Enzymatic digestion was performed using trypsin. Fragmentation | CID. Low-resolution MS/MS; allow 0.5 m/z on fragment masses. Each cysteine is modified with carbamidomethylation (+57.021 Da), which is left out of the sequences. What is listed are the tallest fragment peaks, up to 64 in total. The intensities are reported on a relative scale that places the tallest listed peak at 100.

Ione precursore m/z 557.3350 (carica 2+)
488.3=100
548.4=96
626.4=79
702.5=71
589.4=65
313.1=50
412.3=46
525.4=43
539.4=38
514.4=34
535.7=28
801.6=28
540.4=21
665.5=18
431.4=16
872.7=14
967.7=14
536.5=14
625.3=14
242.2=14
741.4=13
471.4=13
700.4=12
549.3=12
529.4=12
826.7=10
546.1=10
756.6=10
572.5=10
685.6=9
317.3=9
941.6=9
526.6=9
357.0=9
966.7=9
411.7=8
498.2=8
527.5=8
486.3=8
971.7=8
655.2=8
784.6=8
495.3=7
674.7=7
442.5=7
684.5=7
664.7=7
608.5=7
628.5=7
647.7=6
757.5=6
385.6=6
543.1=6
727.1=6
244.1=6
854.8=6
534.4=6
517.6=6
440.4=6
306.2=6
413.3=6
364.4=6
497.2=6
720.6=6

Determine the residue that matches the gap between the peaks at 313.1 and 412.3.
With a residue mass of 99.1, valine (V) matches the gap of 99.2.

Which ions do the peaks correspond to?
317.3 = y3, 431.4 = y4, 488.3 = y5, 589.4 = y6, 702.5 = y7, 801.6 = y8, 971.7 = y10, 486.3 = y10 2+, 242.2 = b2, 313.1 = b3, 412.3 = b4, 525.4 = b5, 626.4 = b6, 967.7 = b10, 684.5 = y7-H2O, 784.6 = y8-NH3, 608.5 = b6-H2O, 665.5 = b7-H2O, 548.4 = precursor-H2O 2+

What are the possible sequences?
[Carbamyl]-VVAVLTGNGLK (0.90)

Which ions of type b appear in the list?
b2, b3, b4, b5, b6 and b10.

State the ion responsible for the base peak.
The peak at m/z 488.3 is y5: the last 5 residues (GNGLK), charge 1+.

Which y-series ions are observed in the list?
y3, y4, y5, y6, y7, y8 and y10.

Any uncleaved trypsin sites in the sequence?
It has none.